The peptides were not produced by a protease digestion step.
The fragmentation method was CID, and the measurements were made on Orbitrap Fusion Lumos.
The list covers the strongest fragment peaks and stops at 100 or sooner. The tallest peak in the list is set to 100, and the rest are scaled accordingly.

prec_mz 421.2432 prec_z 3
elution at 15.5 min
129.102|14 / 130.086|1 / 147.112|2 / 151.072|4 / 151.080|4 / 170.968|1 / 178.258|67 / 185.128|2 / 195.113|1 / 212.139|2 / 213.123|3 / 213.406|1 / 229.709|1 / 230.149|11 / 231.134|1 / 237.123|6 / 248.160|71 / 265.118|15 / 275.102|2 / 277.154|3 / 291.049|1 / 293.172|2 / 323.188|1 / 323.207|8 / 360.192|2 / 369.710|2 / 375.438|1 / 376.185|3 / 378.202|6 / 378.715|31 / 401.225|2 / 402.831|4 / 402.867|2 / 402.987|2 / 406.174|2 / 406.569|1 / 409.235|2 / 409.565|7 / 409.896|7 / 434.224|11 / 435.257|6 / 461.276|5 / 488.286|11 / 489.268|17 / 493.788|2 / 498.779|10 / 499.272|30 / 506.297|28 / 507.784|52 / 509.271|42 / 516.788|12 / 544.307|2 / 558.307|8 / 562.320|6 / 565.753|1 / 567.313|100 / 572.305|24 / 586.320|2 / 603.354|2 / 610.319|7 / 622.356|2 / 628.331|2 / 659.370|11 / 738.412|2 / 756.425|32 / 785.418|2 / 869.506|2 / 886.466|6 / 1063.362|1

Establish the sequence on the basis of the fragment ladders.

The precursor has m/z 421.2432 and charge 3+, which gives a neutral mass of 1260.708 Da.

y series, read from the C-terminus, beginning at water plus a proton (19.018):
y1 147.112: +128.094 = K
y2 248.160: +101.048 = T
y ion 434.224: +186.064 = a gap that could be W, or A + D, or E + G
y ion 562.320: +128.096 = K
y ion 659.370: +97.050 = P
y ion 756.425: +97.055 = P
y ion 869.506: +113.081 = L/I
How far from the last y ion to MH+? 392.21 = an unread stretch

b ladder (N-terminus first), start = proton (1.007):
b2 230.149: +229.142 = a gap that could be K + T
b4 506.297: +276.148 = a gap that could be L/I + Y
b5 603.354: +97.057 = P

From b 230.149, y 869.506 and the neutral mass: 163.07 = Y

Putting the steps together: <229.142>YLPPK<186.064>TK. This is not a full sequence. Read L as L or I.

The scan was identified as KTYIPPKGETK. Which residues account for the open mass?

229.142: KT, 229.143 by calculation
186.064: GE, 186.064 by calculation
The whole peptide comes to 1260.708 Da, against 1260.708 measured.

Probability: 99%
Fragment assignments: y10^2 at 567.313, y2 at 248.160, b9^2 at 507.784, int. PPKGE at 509.271, y7 at 756.425, y7^2 at 378.715, b9-NH3^2 at 499.272, b4 at 506.297, b4-NH3 at 489.268, int. TY at 265.118, y1-H2O at 129.102, y9^2 at 516.788, y6 at 659.370, b4-H2O at 488.286, y4 at 434.224, b2 at 230.149, b9-H2O^2 at 498.779, int. PPK at 323.207, b10^2 at 558.307, int. PPKGET at 610.319, int. TYI at 378.202, y8^2 at 435.257, int. TY-CO at 237.123, y5 at 562.320, b3-NH3 at 376.185, int. YI at 277.154, b2-NH3 at 213.123, y7-H2O^2 at 369.710, b5-NH3 at 586.320, y1 at 147.112, b5 at 603.354, y5-H2O at 544.307, y7-H2O at 738.412, y8 at 869.506, b2-H2O at 212.139, int. TYI-H2O at 360.192, b5-H2O^2 at 293.172, int. PP at 195.113, y2-NH3 at 231.134, y1-NH3 at 130.086